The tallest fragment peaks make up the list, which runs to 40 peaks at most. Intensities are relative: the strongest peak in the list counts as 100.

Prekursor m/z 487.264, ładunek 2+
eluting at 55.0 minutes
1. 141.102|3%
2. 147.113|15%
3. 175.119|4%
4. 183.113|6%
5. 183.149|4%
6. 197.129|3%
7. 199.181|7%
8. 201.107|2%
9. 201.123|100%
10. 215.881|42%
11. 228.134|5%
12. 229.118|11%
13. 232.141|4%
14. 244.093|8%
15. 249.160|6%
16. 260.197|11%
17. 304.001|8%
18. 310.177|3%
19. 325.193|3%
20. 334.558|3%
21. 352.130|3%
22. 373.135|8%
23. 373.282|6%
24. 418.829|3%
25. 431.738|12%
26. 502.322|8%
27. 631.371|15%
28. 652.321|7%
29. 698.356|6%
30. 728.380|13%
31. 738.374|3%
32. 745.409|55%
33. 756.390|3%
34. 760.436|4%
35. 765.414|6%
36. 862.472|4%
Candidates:
1. DLNEELLK [0.99]
Matched intensity: 63%
Bonds covered: 6 of 7
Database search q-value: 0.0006
Organism: Bos taurus
Fragment assignments: y1 147.113; a2 201.123; int LN 228.134; b2 229.118; int NE 244.093; y2 260.197; int NEE 373.135; y3 373.282; y4 502.322; y5 631.371; y6-NH3 728.380; y6 745.409

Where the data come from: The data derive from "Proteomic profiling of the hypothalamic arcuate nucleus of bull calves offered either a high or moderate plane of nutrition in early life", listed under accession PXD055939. Taxon: Bos taurus. The sample: material: hypothalamic arcuate nucleus. Proteins were cut into peptides with trypsin. Fragment spectra were generated by HCD and measured on Q Exactive HF.